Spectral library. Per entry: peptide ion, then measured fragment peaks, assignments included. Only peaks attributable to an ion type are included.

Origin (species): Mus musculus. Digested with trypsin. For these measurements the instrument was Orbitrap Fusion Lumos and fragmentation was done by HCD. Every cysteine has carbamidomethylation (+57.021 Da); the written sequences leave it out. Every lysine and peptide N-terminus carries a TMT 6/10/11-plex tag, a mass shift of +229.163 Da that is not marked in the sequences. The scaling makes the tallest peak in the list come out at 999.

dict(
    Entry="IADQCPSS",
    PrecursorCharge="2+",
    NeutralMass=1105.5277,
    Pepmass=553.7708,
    peaks=[(133.04, 97, "imm. C(cam)"), (157.10, 114, "internal-PS-CO"), (167.08, 34, "internal-PS-H2O"), (185.09, 198, "internal-PS"), (193.08, 71, "y2"), (216.10, 49, "internal-DQ-CO"), (230.17, 307, "intact tag"), (244.09, 36, "internal-DQ"), (272.12, 46, "y3-H2O"), (290.13, 312, "y3"), (315.26, 133, "a1"), (343.25, 295, "b1"), (414.29, 252, "b2"), (529.32, 999, "b3"), (629.38, 173, "a4"), (657.38, 596, "b4"), (789.41, 464, "a5"), (800.38, 26, "b5-NH3"), (817.41, 229, "b5")]
)
Est. probability: 0.99